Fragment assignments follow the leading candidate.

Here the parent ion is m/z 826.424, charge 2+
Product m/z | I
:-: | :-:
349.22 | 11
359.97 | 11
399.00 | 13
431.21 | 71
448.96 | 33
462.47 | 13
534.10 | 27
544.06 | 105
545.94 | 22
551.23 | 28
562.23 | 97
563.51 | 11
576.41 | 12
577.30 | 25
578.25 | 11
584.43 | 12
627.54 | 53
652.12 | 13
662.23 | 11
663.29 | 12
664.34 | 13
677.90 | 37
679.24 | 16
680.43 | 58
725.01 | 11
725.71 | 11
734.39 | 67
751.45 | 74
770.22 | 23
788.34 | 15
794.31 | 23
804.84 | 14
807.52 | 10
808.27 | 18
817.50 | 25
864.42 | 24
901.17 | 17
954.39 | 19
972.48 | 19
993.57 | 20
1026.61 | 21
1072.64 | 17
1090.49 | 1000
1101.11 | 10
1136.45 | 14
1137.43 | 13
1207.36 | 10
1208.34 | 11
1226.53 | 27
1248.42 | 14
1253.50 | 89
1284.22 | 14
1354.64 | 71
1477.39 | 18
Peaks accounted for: [(551.23, "y4"), (680.43, "y5"), (751.45, "y6"), (864.42, "y7"), (993.57, "y8"), (1090.49, "y9"), (545.94, "y9 2+"), (1253.50, "y10"), (627.54, "y10 2+"), (1354.64, "y11"), (677.90, "y11 2+"), (562.23, "b5"), (544.06, "b5-H2O"), (817.50, "p-H2O 2+")]
Peptide: LAITYPEIAEM[Oxidation]QTR
Match probability: 0.99
Modifications: oxidation on M11 | Formula: C72H118N18O24S | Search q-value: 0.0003 | Order not shown by the fragments: L1-I3, M11-R14

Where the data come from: The study covers Acetobacterium wieringae and Anaerotignum neopropionicum DSM 3847. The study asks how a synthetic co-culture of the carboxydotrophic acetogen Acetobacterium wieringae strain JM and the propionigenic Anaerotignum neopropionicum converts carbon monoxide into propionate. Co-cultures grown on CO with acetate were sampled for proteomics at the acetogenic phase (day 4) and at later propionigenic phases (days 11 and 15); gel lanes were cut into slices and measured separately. Sample conditions: strain: Acetobacterium wieringae strain JM + Anaerotignum neopropionicum DSM 3847; material: cell pellet; treatment: carbon monoxide with 20 mM acetate; medium: basal medium with 1 mM formate, 0.1 g/L yeast extract, 20 mM acetate, CO/N2/CO2 (50:30:20) headspace; time: day 4; extract: SDS lysate, in-gel trypsin digest; fraction: gel slice 1. Digestion of the proteins employed trypsin. The fragmentation method was CID, and the measurements were made on LTQ Orbitrap. Low-resolution MS/MS; allow 0.5 m/z on fragment masses.